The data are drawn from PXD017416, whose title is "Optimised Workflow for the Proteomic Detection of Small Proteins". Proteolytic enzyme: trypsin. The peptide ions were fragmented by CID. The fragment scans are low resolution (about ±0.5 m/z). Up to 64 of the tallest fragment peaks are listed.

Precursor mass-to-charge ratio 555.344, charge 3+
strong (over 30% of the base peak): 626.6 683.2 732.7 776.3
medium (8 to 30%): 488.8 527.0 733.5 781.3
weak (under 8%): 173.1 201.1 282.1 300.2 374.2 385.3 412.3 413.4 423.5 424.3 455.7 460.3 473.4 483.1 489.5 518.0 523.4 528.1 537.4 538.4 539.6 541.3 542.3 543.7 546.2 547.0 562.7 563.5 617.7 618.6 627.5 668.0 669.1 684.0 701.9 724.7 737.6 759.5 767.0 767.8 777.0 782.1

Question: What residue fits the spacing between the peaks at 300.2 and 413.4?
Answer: The spacing of 113.2 matches leucine or isoleucine (L/I), whose residue mass is 113.1.

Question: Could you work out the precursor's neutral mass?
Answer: Take the m/z, subtract 1.00728, multiply what remains by 3, and you get 1663.010 Da.

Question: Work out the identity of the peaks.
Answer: y10^2 at 527.0, y11^2 +A at 562.7, y12^2 +Q at 626.6, y13^2 +L at 683.2, y14^2 +V at 732.7, y14^3 at 488.8, y15^2 +S at 776.3, b3 +LSV at 300.2, b4 +L at 413.4, b5 +Q at 541.3, y15-H2O^2 at 767.0, b3-H2O at 282.1, b5 iso1 at 542.3

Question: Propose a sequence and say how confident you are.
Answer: LSVLQAPVRNLALAAK (confidence 99%)